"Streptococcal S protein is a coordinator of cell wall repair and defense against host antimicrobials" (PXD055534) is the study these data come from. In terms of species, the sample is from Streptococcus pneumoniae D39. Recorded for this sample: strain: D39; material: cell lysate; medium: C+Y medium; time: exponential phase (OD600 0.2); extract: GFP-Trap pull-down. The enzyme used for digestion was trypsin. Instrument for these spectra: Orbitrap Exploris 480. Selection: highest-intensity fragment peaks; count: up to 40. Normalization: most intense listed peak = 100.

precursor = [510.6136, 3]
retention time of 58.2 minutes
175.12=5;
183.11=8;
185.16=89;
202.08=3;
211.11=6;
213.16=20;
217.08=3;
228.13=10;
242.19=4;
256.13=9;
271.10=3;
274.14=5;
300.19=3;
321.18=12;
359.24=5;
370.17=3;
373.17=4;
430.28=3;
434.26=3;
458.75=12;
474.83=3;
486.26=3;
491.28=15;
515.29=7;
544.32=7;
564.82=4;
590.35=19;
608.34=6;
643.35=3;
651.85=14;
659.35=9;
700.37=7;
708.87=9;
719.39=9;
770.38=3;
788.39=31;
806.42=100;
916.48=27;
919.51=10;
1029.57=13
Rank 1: LNSSVIKEDNAAIR
Confidence: very high
Modified residues: none; Chemical formula: C64H112N20O23; Theoretical neutral mass: 1528.8209 Da; Mass error: -1.3 ppm; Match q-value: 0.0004; Protein match: Large ribosomal subunit protein uL30 (rpmD, Q04ML8); Protein's organism: Streptococcus pneumoniae; Precursor neutral mass: 1528.819 Da; Residues whose order the peaks leave open: A12-I13
Labelled peaks:
ion	m/z
y1 +R	175.12
y3 +AI	359.24
y4 +A	430.28
y5 +N	544.32
y6 +D	659.35
y7 +E	788.39
y8 +K	916.48
y8^2	458.75
y9 +I	1029.57
y9^2	515.29
y10^2 +V	564.82
y11^2 +S	608.34
y12^2 +S	651.85
y13^2 +N	708.87
b2 +LN	228.13
y6-H2O^2	321.18
y7-H2O	770.38
y12-NH3^2	643.35
y13-NH3^2	700.37
b2-NH3	211.11
int(SSV-H2O)	256.13
int(SSV)	274.14
int(SVI)	300.19
int(KED)	373.17
int(IKED)	486.26